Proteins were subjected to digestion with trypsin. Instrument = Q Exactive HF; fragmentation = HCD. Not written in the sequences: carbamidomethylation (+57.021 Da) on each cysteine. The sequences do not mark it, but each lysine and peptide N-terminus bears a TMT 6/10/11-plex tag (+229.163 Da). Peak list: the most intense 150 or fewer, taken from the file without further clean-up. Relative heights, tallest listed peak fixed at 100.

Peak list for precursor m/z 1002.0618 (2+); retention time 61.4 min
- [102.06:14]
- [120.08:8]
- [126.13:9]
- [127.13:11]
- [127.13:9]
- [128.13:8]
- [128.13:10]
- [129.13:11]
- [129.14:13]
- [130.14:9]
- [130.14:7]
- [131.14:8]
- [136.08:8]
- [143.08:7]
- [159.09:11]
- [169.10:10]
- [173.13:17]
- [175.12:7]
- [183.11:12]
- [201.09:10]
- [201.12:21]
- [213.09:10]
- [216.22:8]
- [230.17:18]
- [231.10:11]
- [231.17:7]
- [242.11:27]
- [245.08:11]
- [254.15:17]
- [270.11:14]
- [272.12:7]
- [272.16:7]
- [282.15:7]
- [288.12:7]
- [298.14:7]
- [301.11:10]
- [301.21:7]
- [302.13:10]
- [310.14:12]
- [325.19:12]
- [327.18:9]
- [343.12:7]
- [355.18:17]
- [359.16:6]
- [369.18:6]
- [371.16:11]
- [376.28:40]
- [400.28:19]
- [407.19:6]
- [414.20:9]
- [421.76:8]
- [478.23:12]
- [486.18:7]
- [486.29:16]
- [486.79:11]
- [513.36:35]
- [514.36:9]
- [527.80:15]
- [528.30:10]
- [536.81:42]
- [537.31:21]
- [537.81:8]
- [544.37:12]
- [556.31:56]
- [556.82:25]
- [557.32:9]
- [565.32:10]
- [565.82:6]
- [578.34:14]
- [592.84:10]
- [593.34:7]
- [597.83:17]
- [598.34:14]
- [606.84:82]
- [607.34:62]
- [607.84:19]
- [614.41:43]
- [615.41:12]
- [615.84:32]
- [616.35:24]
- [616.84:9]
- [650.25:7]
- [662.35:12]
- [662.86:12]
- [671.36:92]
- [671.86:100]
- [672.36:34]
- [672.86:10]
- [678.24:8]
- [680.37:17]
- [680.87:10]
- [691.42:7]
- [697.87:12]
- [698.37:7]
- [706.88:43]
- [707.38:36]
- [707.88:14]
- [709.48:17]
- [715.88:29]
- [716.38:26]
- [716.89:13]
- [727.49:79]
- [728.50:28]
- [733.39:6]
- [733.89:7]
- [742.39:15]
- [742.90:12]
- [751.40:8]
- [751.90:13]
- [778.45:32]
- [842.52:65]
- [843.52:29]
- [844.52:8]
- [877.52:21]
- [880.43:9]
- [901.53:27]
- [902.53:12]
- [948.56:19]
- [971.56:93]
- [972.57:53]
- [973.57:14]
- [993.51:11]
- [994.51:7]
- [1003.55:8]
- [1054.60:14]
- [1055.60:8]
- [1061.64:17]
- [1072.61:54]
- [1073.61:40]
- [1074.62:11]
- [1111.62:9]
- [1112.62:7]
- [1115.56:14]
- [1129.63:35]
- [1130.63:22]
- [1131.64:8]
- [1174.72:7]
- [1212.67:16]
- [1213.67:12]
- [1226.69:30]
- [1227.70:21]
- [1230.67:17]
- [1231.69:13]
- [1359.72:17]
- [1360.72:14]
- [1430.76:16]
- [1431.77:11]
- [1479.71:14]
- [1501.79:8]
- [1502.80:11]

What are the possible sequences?
AVLTIDETGTEAAAVTVL
ID confidence: 99%

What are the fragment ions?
[(102.06, "imm. E"), (126.13, "reporter"), (127.13, "reporter"), (127.13, "reporter"), (128.13, "reporter"), (128.13, "reporter"), (129.13, "reporter"), (129.14, "reporter"), (130.14, "reporter"), (130.14, "reporter"), (131.14, "reporter"), (230.17, "whole tag"), (231.17, "whole tag 13C"), (254.15, "internal AVT-H2O"), (270.11, "internal ETG-H2O"), (272.12, "internal EAA"), (272.16, "internal AVT"), (288.12, "internal ETG"), (301.21, "b_1"), (302.13, "internal TEA"), (359.16, "internal GTEA"), (400.28, "b_2"), (513.36, "b_3"), (514.36, "b_3 13C"), (614.41, "b_4"), (615.41, "b_4 13C"), (709.48, "b_5-H2O"), (727.49, "b_5"), (728.50, "b_5 13C"), (842.52, "b_6"), (843.52, "b_6 13C"), (844.52, "b_6 13C2"), (971.56, "b_7"), (972.57, "b_7 13C"), (973.57, "b_7 13C2"), (1054.60, "b_8-H2O"), (1055.60, "b_8-H2O 13C"), (1072.61, "b_8"), (1073.61, "b_8 13C"), (1074.62, "b_8 13C2"), (1111.62, "b_9-H2O"), (1112.62, "b_9-H2O 13C"), (1129.63, "b_9"), (1130.63, "b_9 13C"), (1131.64, "b_9 13C2"), (1212.67, "b_10-H2O"), (1213.67, "b_10-H2O 13C"), (1230.67, "b_10"), (1231.69, "b_10 13C"), (1359.72, "b_11"), (1360.72, "b_11 13C"), (1430.76, "b_12"), (1431.77, "b_12 13C"), (1501.79, "b_13"), (1502.80, "b_13 13C")]

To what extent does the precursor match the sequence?
From the calculated m/z, 1002.0591, an error of +2.7 ppm follows.